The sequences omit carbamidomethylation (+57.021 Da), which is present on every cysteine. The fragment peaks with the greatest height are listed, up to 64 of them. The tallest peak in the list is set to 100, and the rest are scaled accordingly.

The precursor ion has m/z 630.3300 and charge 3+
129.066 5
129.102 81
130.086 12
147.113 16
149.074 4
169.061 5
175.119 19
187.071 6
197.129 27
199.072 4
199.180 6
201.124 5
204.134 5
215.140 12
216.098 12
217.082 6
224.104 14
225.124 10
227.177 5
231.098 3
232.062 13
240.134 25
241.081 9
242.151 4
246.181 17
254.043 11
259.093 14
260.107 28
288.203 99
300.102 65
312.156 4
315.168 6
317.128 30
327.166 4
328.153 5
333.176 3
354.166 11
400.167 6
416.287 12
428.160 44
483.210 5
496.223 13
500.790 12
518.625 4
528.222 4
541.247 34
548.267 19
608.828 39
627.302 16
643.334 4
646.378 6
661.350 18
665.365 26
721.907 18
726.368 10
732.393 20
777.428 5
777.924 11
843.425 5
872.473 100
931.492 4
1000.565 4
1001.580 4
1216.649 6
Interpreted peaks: 129.102 y1-H2O, 130.086 y1-NH3, 147.113 y1, 169.061 b2-H2O, 187.071 b2, 199.072 internal SE-H2O, 199.180 internal LI-CO, 201.124 internal IS, 217.082 internal SE, 227.177 internal LI, 231.098 internal ET, 242.151 internal QL, 246.181 y2, 260.107 internal MQ, 300.102 b3-H2O, 317.128 internal GMQ, 328.153 internal PET, 416.287 y4, 428.160 b4-H2O, 500.790 y9²⁺, 541.247 b5-H2O, 608.828 y11²⁺, 627.302 internal PETEAV, 646.378 y6, 665.365 y12²⁺, 721.907 y13²⁺, 777.428 y14-NH3²⁺, 777.924 y14-NH3²⁺+i, 872.473 y8, 1000.565 y9, 1216.649 y11
Sequence: EGMQLISEKPETEAVVK as its M+1 isotope (prob. 0.90)
PTMs: none
Molecular formula: C81H138N20O29S
Protein: Spectrin beta chain, non-erythrocytic 1 (SPTBN1, Q01082)
Position in protein: 1336-1352
Observed mass: 1887.968 Da (M+1 peak)
Stretches of unproven order: E1-G2, M3-Q4, S7-E8, P10-E11, T12-E13, A14-V15

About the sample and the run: Material from Homo sapiens was analysed. Digestion was done with trypsin. Fragmentation used: HCD.